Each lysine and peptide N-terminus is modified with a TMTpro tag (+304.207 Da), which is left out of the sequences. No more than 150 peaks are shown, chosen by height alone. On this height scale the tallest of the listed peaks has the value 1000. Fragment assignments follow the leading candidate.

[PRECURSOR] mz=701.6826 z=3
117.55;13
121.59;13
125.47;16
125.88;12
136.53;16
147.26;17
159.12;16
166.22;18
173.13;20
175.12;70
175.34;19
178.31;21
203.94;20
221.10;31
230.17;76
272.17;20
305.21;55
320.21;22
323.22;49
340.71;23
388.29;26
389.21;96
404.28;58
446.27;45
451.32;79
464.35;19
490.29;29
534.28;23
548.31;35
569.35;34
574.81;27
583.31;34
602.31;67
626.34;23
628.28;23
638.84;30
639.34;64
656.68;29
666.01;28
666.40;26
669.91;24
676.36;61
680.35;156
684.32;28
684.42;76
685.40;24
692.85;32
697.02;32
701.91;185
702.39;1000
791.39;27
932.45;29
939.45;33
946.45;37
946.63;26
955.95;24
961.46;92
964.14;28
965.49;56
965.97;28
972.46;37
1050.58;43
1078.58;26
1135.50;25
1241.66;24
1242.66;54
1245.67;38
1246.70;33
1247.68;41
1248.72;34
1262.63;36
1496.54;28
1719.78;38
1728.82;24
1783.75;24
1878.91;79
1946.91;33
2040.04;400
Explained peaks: 175.12 is y1 | 305.21 is cleaved tag | 389.21 is b5++ | 446.27 is y4 | 583.31 is b9++ | 676.36 is y6 | 680.35 is prec-CH4SO+++ | 791.39 is y7 | 955.95 is b16-H2O++ | 961.46 is y9-CH4SO | 965.49 is b7 | 1050.58 is a8 | 1078.58 is b8
Interpretation: RGSGDTSISM[+15.9949]DTEASIR (prob. 0.99)
Precursor mass error: +1.2 ppm; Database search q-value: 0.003; Source protein: Leucine-rich repeat flightless-interacting protein 1 (Lrrfip1, Q3UZ39); Neutral mass: 2102.026 Da

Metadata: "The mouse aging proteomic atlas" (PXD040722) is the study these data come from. The sample derives from Mus musculus. Experimental condition: strain: C57BL/6J; genotype: wild type; mixed in run: ages 6, 15, 24 and 30 months. Proteolytic enzyme: trypsin. Spectra were acquired on Orbitrap Fusion Lumos.